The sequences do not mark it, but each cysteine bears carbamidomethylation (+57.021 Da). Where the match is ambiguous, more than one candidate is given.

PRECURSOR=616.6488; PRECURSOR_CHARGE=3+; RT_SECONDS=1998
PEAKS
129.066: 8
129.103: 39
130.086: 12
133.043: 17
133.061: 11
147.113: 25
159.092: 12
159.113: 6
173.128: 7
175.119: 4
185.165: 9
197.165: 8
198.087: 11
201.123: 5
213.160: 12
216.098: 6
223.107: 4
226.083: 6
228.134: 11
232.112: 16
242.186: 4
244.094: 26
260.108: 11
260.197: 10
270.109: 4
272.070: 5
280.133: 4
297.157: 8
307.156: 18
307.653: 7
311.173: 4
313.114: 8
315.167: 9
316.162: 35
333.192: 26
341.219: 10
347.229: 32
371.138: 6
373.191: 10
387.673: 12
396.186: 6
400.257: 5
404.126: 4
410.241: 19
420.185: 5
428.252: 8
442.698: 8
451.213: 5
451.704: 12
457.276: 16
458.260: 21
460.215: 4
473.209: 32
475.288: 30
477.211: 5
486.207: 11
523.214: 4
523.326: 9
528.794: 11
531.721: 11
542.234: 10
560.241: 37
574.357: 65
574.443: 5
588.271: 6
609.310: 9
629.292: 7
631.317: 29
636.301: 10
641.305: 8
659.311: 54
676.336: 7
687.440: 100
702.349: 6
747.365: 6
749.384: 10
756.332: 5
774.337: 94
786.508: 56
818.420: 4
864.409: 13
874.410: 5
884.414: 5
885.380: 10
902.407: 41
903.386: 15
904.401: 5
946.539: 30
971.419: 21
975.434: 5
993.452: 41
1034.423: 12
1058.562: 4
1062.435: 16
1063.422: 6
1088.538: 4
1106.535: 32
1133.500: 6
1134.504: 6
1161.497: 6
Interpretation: GSRGDSVDQCVLVQSIK - 0.99
Mods: only the fixed ones
Precursor error: +2.1 ppm
Explained intensity: 65%
Bond coverage: 12 of 16
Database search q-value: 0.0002
Precursor neutral mass: 1846.925 Da
Stretches of unproven order: G1-D5
Ions assigned: 147.113 [y1], 260.197 [y2], 347.229 [y3], 475.288 [y4], 574.357 [y5], 687.440 [y6], 786.508 [y7], 946.539 [y8], 473.209 [b5], 560.241 [b6], 659.311 [b7], 774.337 [b8], 387.673 [b8²⁺], 451.704 [b9²⁺], 1062.435 [b10], 531.721 [b10²⁺], 1161.497 [b11], 129.103 [y1-H2O], 130.086 [y1-NH3], 242.186 [y2-H2O], 457.276 [y4-H2O], 458.260 [y4-NH3], 528.794 [y9-H2O²⁺], 542.234 [b6-H2O], 641.305 [b7-H2O], 756.332 [b8-H2O], 442.698 [b9-H2O²⁺], 631.317 [a7], 1133.500 [a11], 173.128 [internal-SI-CO], 185.165 [internal-VL-CO], 198.087 [internal-QS-H2O], 201.123 [internal-SI], 213.160 [internal-VL], 216.098 [internal-QS], 228.134 [internal-VQ], 232.112 [internal-CV-CO], 244.094 [internal-DQ], 260.108 [internal-CV], 297.157 [internal-VQS-H2O], 315.167 [internal-VQS], 341.219 [internal-LVQ], 373.191 [internal-CVL], 404.126 [internal-DQC], 428.252 [internal-LVQS], 133.043 [imm(C(cam))], 1134.504 [a11 13C]

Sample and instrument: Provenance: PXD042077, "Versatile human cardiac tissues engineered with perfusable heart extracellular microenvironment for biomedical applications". This sample is of Sus scrofa domesticus origin. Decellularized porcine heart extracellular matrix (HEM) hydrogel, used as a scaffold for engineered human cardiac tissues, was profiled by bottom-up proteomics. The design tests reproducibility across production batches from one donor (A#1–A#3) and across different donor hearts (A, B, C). The sample: material: decellularized heart extracellular matrix hydrogel. Protease for the digest: trypsin. MS/MS on Q Exactive HF, fragmentation by HCD.